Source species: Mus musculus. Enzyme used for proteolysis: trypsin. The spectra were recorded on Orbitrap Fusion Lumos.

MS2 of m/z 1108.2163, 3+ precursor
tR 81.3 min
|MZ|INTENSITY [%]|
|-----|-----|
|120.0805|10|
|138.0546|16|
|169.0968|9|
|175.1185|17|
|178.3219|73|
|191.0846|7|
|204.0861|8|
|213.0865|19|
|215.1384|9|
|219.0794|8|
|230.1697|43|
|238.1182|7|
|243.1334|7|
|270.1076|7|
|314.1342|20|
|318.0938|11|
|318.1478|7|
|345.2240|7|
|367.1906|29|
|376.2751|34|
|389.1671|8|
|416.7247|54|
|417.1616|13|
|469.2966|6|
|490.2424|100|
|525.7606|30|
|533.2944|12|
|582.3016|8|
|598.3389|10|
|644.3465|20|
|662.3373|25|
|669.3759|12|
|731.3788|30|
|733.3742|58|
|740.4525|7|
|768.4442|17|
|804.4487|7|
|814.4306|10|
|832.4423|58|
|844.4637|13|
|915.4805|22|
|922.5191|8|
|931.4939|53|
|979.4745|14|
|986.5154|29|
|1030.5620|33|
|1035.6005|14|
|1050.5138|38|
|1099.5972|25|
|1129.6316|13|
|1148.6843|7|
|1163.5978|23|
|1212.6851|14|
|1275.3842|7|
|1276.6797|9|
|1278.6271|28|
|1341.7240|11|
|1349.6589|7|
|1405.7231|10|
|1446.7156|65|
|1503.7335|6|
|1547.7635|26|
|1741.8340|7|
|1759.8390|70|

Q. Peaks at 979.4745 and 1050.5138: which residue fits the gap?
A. They sit 71.0393 apart, and that matches alanine (A) (residue mass 71.0371).

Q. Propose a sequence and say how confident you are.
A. (tmt)-M(ox)GVEAVM(ox)ALLEGTPDTPAC(mmts)VVSLSGNQAVR
Probability: 0.99
Lower-ranked matches: none

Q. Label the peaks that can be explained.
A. {"internal PA": 169.0968, "y1+": 175.1185, "internal M(ox)A-CO": 191.0846, "internal PD": 213.0865, "internal LE-CO": 215.1384, "internal M(ox)A": 219.0794, "whole tag": 230.1697, "internal LE": 243.1334, "internal TPD": 314.1342, "internal PAC(mmts)": 318.0938, "internal AVM(ox)": 318.1478, "y3+": 345.2240, "internal PAC(mmts)V": 417.1616, "b3-CH4SO+": 469.2966, "b3+": 533.2944, "b4-CH4SO+": 598.3389, "y6+": 644.3465, "b4+": 662.3373, "b5-CH4SO+": 669.3759, "y7+": 731.3788, "b5+": 733.3742, "b6-CH4SO+": 768.4442, "a6+": 804.4487, "b6-H2O+": 814.4306, "b6+": 832.4423, "y8+": 844.4637, "b7-CH4SO+": 915.4805, "y9+": 931.4939, "b7+": 979.4745, "b8-CH4SO+": 986.5154, "y10+": 1030.5620, "b8+": 1050.5138, "b9-CH4SO+": 1099.5972, "y11+": 1129.6316, "b9+": 1163.5978, "b10-CH4SO+": 1212.6851, "b10+": 1276.6797, "y12+": 1278.6271, "b11-CH4SO+": 1341.7240, "y13+": 1349.6589, "b11+": 1405.7231, "y14+": 1446.7156, "y15+": 1547.7635, "y17-H2O+": 1741.8340, "y17+": 1759.8390}

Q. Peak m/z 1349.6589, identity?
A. Assignment for m/z 1349.6589: y13+, i.e. the last 13 residues (ACVVSLSGNQAVR), charge 1+.